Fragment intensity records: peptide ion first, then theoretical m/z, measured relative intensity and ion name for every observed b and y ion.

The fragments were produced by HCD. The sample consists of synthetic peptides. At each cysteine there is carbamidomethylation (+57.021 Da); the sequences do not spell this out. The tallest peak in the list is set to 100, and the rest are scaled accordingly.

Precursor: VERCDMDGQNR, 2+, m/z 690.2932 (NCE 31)
BEGIN PEAKS
175.119 / 16.1 <y1+>,
229.118 / 4.9 <b2+>,
385.219 / 8.8 <b3+>,
474.242 / 100.0 <y4+>,
576.238 / 41.1 <y9++>,
589.269 / 3.3 <y5+>,
660.277 / 34.6 <b5+>,
720.309 / 37.5 <y6+>,
791.317 / 2.8 <b6+>,
835.336 / 8.5 <y7+>,
906.344 / 94.0 <b7+>,
963.366 / 2.8 <b8+>,
995.367 / 13.3 <y8+>,
1091.424 / 9.2 <b9+>,
1205.467 / 10.1 <b10+>
END PEAKS

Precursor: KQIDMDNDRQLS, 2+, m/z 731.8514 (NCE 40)
BEGIN PEAKS
106.050 / 13.5 <y1+>,
257.161 / 34.2 <b2+>,
370.245 / 17.5 <b3+>,
485.272 / 19.5 <b4+>,
503.294 / 100.0 <y4+>,
732.363 / 80.2 <y6+>,
845.382 / 14.1 <b7+>,
847.390 / 29.4 <y7+>,
960.409 / 21.3 <b8+>,
978.431 / 99.7 <y8+>,
1093.458 / 86.8 <y9+>,
1206.542 / 83.2 <y10+>,
1334.600 / 26.2 <y11+>
END PEAKS

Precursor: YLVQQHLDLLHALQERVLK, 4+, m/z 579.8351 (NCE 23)
BEGIN PEAKS
147.113 / 0.9 <y1+>,
277.155 / 15.9 <b2+>,
365.221 / 0.5 <y9+++>,
376.223 / 1.3 <b3+>,
385.203 / 0.5 <b6++>,
440.610 / 0.4 <y11+++>,
477.930 / 0.4 <b12+++>,
478.798 / 1.1 <y8++>,
499.259 / 0.4 <b8++>,
504.282 / 0.9 <b4+>,
547.327 / 2.1 <y9++>,
558.310 / 0.9 <b14+++>,
562.333 / 1.5 <y14+++>,
603.870 / 0.6 <y10++>,
605.020 / 2.3 <y15+++>,
632.340 / 0.6 <b5+>,
647.706 / 8.6 <y16+++>,
660.411 / 1.0 <y11++>,
680.729 / 100.0 <y17+++>,
717.925 / 1.7 <y12++>,
718.423 / 16.5 <y18+++>,
724.076 / 1.7 <b18+++>,
769.399 / 0.7 <b6+>,
772.468 / 0.6 <y6+>,
774.467 / 1.0 <y13++>,
842.996 / 1.3 <y14++>,
885.552 / 0.5 <y7+>,
907.026 / 1.0 <y15++>
END PEAKS

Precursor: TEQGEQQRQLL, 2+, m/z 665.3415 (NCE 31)
BEGIN PEAKS
132.102 / 29.5 <y1+>,
231.098 / 55.0 <b2+>,
245.186 / 12.4 <y2+>,
359.156 / 16.6 <b3+>,
416.178 / 6.1 <b4+>,
479.223 / 6.1 <b8++>,
529.346 / 26.7 <y4+>,
543.252 / 18.5 <b9++>,
657.404 / 29.9 <y5+>,
785.463 / 30.8 <y6+>,
914.505 / 11.4 <y7+>,
957.438 / 10.8 <b8+>,
971.527 / 100.0 <y8+>,
1085.497 / 15.9 <b9+>,
1099.585 / 29.9 <y9+>
END PEAKS

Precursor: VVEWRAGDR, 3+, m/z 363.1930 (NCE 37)
BEGIN PEAKS
175.119 / 100.0 <y1+>,
199.144 / 7.8 <b2+>,
287.656 / 6.6 <y5++>,
290.146 / 2.9 <y2+>,
347.167 / 21.2 <y3+>,
380.696 / 69.1 <y6++>,
418.204 / 73.0 <y4+>,
445.217 / 27.3 <y7++>,
494.752 / 27.1 <y8++>
END PEAKS

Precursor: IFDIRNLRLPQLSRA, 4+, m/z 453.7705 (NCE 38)
BEGIN PEAKS
246.156 / 0.4 <y2+>,
261.160 / 1.0 <b2+>,
333.188 / 2.8 <y3+>,
336.195 / 6.0 <y6++>,
376.187 / 0.2 <b3+>,
441.937 / 2.0 <y11+++>,
446.272 / 5.8 <y4+>,
470.788 / 2.2 <y8++>,
479.632 / 100.0 <y12+++>,
514.804 / 1.3 <b8++>,
517.974 / 13.8 <y13+++>,
527.330 / 2.8 <y9++>,
566.997 / 39.4 <y14+++>,
574.331 / 4.3 <y5+>,
584.352 / 8.6 <y10++>,
645.372 / 2.2 <b5+>,
662.402 / 0.4 <y11++>,
671.383 / 15.7 <y6+>,
683.901 / 1.3 <b11++>,
759.415 / 1.3 <b6+>,
776.458 / 0.8 <y13++>,
784.468 / 3.4 <y7+>
END PEAKS